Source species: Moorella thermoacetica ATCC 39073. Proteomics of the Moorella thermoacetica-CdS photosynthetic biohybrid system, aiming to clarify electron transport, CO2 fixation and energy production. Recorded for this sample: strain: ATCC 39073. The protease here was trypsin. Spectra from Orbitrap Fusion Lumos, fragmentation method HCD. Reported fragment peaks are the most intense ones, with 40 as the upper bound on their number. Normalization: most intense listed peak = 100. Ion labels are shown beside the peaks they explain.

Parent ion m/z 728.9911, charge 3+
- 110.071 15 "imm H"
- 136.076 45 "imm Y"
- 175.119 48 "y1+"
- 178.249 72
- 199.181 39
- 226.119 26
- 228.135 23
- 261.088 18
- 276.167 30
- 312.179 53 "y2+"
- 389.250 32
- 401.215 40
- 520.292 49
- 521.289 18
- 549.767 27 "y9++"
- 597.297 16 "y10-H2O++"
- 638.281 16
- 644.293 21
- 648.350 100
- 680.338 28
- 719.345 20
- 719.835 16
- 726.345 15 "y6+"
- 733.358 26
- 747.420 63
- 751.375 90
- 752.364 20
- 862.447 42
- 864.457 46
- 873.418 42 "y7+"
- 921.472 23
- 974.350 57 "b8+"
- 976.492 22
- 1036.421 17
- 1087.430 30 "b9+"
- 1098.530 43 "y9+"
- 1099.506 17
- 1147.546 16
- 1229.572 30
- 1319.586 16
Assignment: HYADQEDDIPQFEIGDHR 0.90
Modifications: none; Molecular formula: C94H133N27O34; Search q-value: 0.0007; Order taken from the database: H1-D8, P10-Q11, E13-D16